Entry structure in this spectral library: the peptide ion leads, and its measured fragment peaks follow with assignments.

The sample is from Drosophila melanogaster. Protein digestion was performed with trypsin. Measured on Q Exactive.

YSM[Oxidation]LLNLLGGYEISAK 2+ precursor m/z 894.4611
• 101.072, 11
• 120.081, 33
• 129.102, 13 y1-18
• 136.076, 51 imm. Y
• 147.113, 14 y1
• 148.043, 9
• 157.134, 10
• 175.119, 29
• 185.129, 33
• 201.123, 9 y2-17
• 221.128, 27
• 233.130, 14
• 242.150, 13
• 249.123, 11
• 261.127, 12
• 284.197, 16 internal LLG
• 288.201, 10
• 305.181, 47 y3
• 316.127, 9
• 376.149, 30
• 380.127, 27 b3-18
• 398.136, 33 b3
• 418.267, 10 y4
• 442.194, 22
• 461.242, 10 internal SM[Oxidation]LL
• 493.192, 14
• 498.267, 9
• 501.753, 9
• 511.222, 16 b4
• 572.264, 8
• 579.284, 13
• 606.281, 10
• 624.314, 9 b5
• 633.305, 11
• 657.406, 14
• 693.328, 10
• 728.439, 15
• 734.336, 15
• 745.416, 12
• 767.392, 15 y7
• 801.439, 11
• 824.418, 97 y8
• 825.409, 33
• 829.489, 45
• 834.397, 13 b7-17
• 900.520, 43 b8-64
• 901.511, 15
• 937.494, 89 y9
• 940.935, 14
• 946.449, 9
• 969.455, 10
• 1001.560, 28
• 1002.516, 19
• 1050.579, 13 y10
• 1063.496, 12
• 1164.626, 60 y11
• 1165.612, 45
• 1175.512, 12
• 1229.686, 13
• 1277.691, 47 y12
• 1330.567, 11
• 1489.760, 13
• 1490.814, 14
• 1880.863, 100
Assignment confidence: very likely, 90%

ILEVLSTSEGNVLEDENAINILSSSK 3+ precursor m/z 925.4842
• 102.055, 6 imm. E
• 120.081, 28
• 129.102, 12 y1-18
• 136.076, 11
• 147.113, 18 y1
• 172.071, 7 internal GN
• 175.119, 9
• 185.165, 12 internal VL-28
• 199.180, 46 a2
• 201.124, 6 internal LS
• 213.160, 9 internal VL
• 217.082, 7 internal SE
• 218.150, 7
• 227.176, 50 b2
• 228.135, 10 internal IN
• 229.118, 6 internal EV
• 234.145, 17 y2
• 243.134, 28 internal LE
• 245.078, 6 internal ED
• 271.141, 6 internal GNV
• 277.118, 7
• 321.177, 17 y3
• 324.192, 6 internal LEV-18
• 342.200, 24 internal LEV
• 356.216, 49 b3
• 393.222, 6
• 408.209, 82 y4
• 427.290, 16 a4
• 455.287, 58 b4
• 521.292, 56 y5
• 540.376, 7 a5
• 559.200, 6
• 568.368, 18 b5
• 625.353, 9
• 634.375, 26 y6
• 672.282, 6
• 675.295, 8
• 718.384, 33
• 738.444, 9 b7-18
• 748.421, 89 y7
• 770.365, 10
• 788.378, 7
• 861.502, 100 y8
• 867.438, 20
• 881.438, 15
• 882.449, 28
• 906.378, 7
• 932.550, 30 y9
• 981.486, 6
• 1016.484, 7
• 1046.584, 32 y10
• 1047.573, 25
• 1121.536, 6
• 1129.581, 7
• 1143.588, 8 b11
• 1144.564, 7
• 1175.608, 10 y11
• 1224.595, 6
• 1242.654, 31 b12
• 1289.595, 9
• 1290.643, 48 y12
• 1401.680, 6 y13-18
• 1419.687, 62 y13
• 1532.748, 22
Assignment confidence: near certain, 99%

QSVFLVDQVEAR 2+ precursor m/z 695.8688
• 101.070, 8 a1
• 110.071, 4
• 120.081, 52 imm. F
• 126.055, 2
• 130.086, 5
• 136.075, 5
• 143.118, 2
• 147.112, 6
• 158.092, 2 y1-17
• 170.093, 6
• 171.076, 7
• 171.113, 5
• 175.119, 11 y1
• 180.076, 7
• 183.149, 2
• 185.164, 2
• 198.087, 20 b2-18
• 199.071, 2 b2-17
• 209.102, 5
• 216.097, 17 b2
• 233.164, 5 internal FL-28
• 244.165, 3
• 246.155, 18 y2
• 247.143, 2 internal VF
• 252.133, 4
• 257.197, 8
• 261.160, 6 internal FL
• 279.145, 7
• 280.128, 6
• 297.155, 29 b3-18
• 298.139, 6 b3-17
• 315.165, 21 b3
• 334.175, 5 internal SVF
• 375.198, 15 y3
• 397.210, 2
• 416.229, 3
• 417.213, 12
• 444.226, 10 b4-18
• 445.208, 29 b4-17
• 462.234, 4 b4
• 474.264, 5 y4
• 529.313, 2
• 557.305, 6 b5-18
• 558.293, 8 b5-17
• 584.309, 3 y5-18
• 585.296, 3 y5-17
• 602.325, 43 y5
• 656.372, 2 b6-18
• 678.356, 5
• 680.389, 4
• 687.363, 24
• 717.350, 85 y6
• 771.408, 8 b7-18
• 795.425, 8
• 816.418, 100 y7
• 866.456, 13
• 929.498, 76 y8
• 1076.572, 84 y9
• 1093.576, 2
• 1107.533, 4
• 1175.644, 32 y10
• 1262.658, 5 y11
• 1372.715, 55
• 1388.733, 5
Assignment confidence: near certain, 99%